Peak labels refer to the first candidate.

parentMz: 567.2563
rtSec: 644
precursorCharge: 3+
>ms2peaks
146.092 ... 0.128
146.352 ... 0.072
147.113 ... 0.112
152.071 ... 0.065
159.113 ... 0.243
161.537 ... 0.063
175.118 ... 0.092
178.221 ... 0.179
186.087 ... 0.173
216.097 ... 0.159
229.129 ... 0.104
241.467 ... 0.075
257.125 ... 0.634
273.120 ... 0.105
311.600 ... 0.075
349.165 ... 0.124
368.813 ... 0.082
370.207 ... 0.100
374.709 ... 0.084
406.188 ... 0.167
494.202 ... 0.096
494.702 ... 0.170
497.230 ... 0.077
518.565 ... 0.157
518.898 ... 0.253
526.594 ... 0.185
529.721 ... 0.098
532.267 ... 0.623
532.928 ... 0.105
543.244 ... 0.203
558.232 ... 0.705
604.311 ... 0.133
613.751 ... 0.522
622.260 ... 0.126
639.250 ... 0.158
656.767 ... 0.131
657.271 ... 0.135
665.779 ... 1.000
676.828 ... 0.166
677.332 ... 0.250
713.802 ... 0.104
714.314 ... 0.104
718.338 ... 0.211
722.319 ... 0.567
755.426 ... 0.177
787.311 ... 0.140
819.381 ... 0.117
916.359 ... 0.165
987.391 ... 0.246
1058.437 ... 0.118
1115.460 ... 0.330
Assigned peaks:
175.118 y1+
349.165 y2+
406.188 y3+
543.244 y4+
787.311 y6+
916.359 y7+
987.391 y8+
494.202 y8++
1058.437 y9+
529.721 y9++
1115.460 y10+
558.232 y10++
622.260 y11++
665.779 y12++
722.319 y13++
257.125 b3+
370.207 b4+
613.751 y11-NH3++
656.767 y12-H2O++
657.271 y12-NH3++
713.802 y13-NH3++
229.129 a3+
186.087 GQ internal
216.097 SQ internal
273.120 SQG internal
Suggested sequence: AGQLSQGAAEEDHGC[Propionamide]R (prob. 0.90)
Modifications: propionamide on C15; Chemical formula: C66H106N24O27S; Precursor mass error: +5.3 ppm; Cleavages seen: 12 of 15; Species: Homo sapiens; Precursor neutral mass: 1698.747 Da

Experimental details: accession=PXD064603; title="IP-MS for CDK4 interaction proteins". The sample under study is from Homo sapiens. Sample details: strain: HEK-293T; material: cells; genotype: Flag empty vector; treatment: anti-Flag immunoprecipitation; time: 48 h after transfection; extract: Flag M2-agarose pull-down, SDS-PAGE. Digestion of the proteins employed trypsin. Mass spectrometer: Orbitrap Fusion Lumos. Fragmentation method: HCD.